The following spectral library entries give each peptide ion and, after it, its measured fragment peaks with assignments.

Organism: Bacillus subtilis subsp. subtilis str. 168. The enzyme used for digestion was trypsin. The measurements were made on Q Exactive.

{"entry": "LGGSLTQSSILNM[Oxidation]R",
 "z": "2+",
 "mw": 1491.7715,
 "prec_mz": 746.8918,
 "mz": [110.0719, 129.1026, 136.0761, 147.1129, 171.1135, 175.0901, 175.1192, 192.0690, 202.0822, 203.0848, 224.0421, 228.1349, 237.1239, 268.1630, 285.1589, 287.1729, 297.1566, 302.1548, 315.1670, 366.1784, 372.1995, 373.1929, 382.2450, 398.2014, 400.2560, 436.1993, 485.2841, 549.2837, 662.3602, 685.4006, 749.3938, 772.4294, 836.4290, 848.4102, 900.4860, 964.4962, 965.4786, 1001.5372, 1006.4830, 1065.5348],
 "relInt": [176, 217, 129, 144, 267, 147, 219, 421, 315, 353, 181, 168, 389, 344, 171, 255, 531, 195, 522, 190, 140, 183, 151, 130, 225, 257, 167, 365, 246, 145, 145, 685, 999, 145, 331, 476, 155, 632, 568, 735],
 "ann": ["", "", "", "", "b2", "", "y1", "", "GGS internal", "", "", "b3", "", "", "", "a4", "b4-H2O", "", "b4", "", "y3-CH4SO", "", "", "", "", "y3", "y4-CH4SO", "y4", "y5", "y6-CH4SO", "y6", "y7-CH4SO", "y7", "", "y8-CH4SO", "y8", "", "y9-CH4SO", "", "y9"]}
Confidence in the match: high, 99%

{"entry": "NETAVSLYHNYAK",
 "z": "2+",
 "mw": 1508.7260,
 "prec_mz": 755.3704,
 "mz": [102.0556, 110.0717, 129.1025, 130.0863, 147.1121, 173.0916, 192.0686, 199.0712, 201.1237, 216.0979, 218.1508, 224.0414, 226.0818, 227.0655, 244.0926, 252.1119, 309.1187, 312.1189, 327.1303, 328.1170, 345.1400, 381.1402, 398.1663, 415.1727, 416.1785, 471.1147, 480.2074, 495.2583, 515.2511, 615.2902, 632.3152, 634.3282, 778.3497, 795.3838, 908.4636, 978.4846, 995.4957, 1094.5596, 1165.6024, 1266.6406],
 "relInt": [135, 126, 163, 114, 208, 141, 235, 130, 44, 479, 133, 108, 371, 95, 999, 76, 43, 64, 461, 89, 197, 86, 420, 141, 193, 44, 45, 233, 41, 99, 208, 42, 92, 281, 125, 43, 935, 402, 362, 294],
 "ann": ["immonium E", "immonium H", "y1-H2O", "y1-NH3", "y1", "TA internal", "", "", "y2-NH3", "a2", "y2", "", "b2-H2O", "b2-NH3", "b2", "HN internal", "", "", "b3-H2O", "b3-NH3", "b3", "", "b4-H2O", "YHN internal", "b4", "", "", "y4", "b5", "y5-NH3", "y5", "", "y6-NH3", "y6", "y7", "y8-NH3", "y8", "y9", "y10", "y11"]}
Confidence in the match: high, 99%